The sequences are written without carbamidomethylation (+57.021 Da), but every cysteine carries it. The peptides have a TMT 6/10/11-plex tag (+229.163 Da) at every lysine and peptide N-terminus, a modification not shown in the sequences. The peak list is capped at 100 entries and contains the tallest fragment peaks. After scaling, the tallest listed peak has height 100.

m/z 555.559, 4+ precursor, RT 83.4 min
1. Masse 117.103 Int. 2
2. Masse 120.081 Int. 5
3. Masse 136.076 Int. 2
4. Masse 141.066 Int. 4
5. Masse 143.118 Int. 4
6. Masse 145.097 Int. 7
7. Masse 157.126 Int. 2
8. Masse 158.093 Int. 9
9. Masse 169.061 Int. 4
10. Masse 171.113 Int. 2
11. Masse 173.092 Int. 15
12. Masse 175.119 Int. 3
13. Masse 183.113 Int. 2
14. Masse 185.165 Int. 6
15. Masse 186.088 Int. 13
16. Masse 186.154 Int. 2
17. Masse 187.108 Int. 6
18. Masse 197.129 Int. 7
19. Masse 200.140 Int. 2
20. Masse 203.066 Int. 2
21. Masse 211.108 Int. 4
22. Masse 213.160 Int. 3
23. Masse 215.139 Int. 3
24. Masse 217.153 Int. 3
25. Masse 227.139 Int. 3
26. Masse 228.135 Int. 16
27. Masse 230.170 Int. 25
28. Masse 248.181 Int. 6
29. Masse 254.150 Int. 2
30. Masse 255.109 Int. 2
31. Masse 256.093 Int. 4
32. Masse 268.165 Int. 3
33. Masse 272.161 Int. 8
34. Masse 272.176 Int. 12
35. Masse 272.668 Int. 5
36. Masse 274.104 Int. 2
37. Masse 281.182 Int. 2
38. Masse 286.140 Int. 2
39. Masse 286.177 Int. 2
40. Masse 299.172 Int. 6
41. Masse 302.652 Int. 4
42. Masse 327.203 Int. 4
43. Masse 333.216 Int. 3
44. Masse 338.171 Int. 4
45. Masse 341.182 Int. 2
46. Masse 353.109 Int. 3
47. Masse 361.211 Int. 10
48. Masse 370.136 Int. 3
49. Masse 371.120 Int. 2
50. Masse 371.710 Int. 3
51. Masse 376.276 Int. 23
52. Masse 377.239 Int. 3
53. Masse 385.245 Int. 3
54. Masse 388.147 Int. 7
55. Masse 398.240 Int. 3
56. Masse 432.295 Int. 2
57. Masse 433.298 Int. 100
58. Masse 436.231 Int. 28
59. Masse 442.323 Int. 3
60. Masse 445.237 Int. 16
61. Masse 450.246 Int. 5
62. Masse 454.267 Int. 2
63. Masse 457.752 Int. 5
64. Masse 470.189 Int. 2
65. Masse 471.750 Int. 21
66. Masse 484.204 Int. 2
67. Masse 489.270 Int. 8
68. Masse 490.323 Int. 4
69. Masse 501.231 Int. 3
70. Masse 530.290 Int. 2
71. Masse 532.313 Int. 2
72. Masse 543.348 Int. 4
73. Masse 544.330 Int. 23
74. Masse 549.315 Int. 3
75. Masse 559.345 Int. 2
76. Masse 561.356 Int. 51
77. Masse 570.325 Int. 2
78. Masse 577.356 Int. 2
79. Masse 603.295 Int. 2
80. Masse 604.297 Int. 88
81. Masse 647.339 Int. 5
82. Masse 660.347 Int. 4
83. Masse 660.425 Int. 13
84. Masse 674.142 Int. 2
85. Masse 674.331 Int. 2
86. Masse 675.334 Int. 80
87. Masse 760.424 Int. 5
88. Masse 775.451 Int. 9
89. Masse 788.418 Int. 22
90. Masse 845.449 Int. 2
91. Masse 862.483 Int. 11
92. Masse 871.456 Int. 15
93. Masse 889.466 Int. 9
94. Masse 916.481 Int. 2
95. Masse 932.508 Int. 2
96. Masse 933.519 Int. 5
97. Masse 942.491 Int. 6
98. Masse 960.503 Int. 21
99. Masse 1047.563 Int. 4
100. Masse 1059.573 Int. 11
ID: MQDAITAVINASDVQGK, near certain
PTMs: only the fixed ones
Species: Synechococcus sp.
Measured neutral mass: 2218.207 Da
Assigned peaks: 143.118 is int. AV-CO; 145.097 is int. TA-CO; 158.093 is int. NA-CO; 171.113 is int. AV; 173.092 is int. TA; 185.165 is int. VI-CO; 186.088 is int. NA; 197.129 is int. IT-H2O; 200.140 is int. IN-CO; 203.066 is int. SD; 213.160 is int. VI; 215.139 is int. IT; 217.153 is y2^2; 228.135 is int. IN; 230.170 is cleaved tag; 254.150 is int. TAV-H2O; 256.093 is int. ASD-H2O; 268.165 is int. AIT-H2O; 272.161 is int. TAV; 272.668 is y3-NH3^2; 274.104 is int. ASD; 281.182 is y3^2; 286.177 is int. AIT; 299.172 is int. INA; 327.203 is int. VIN; 333.216 is a1; 361.211 is b1; 376.276 is y1; 385.245 is int. ITAV; 388.147 is int. NASD; 398.240 is int. AVIN; 433.298 is y2; 489.270 is b2; 543.348 is y3-H2O; 544.330 is y3-NH3; 561.356 is y3; 604.297 is b3; 647.339 is a4; 660.425 is y4; 675.334 is b4; 760.424 is a5; 775.451 is y5; 788.418 is b5; 862.483 is y6; 871.456 is b6-H2O; 889.466 is b6; 932.508 is a7; 933.519 is y7; 942.491 is b7-H2O; 960.503 is b7; 1047.563 is y8; 1059.573 is b8

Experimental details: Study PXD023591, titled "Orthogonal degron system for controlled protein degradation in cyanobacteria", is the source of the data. Taxonomy: Synechococcus elongatus PCC 7942 = FACHB-805. Sample conditions: strain: PCC 7942; method: TMT labelling, nanoLC-MS/MS Q Exactive HF-X, HCD DDA; mixed conditions: uninduced, 2 h induced, 4 h induced degron system (3 replicates each). Proteins were cut into peptides with trypsin.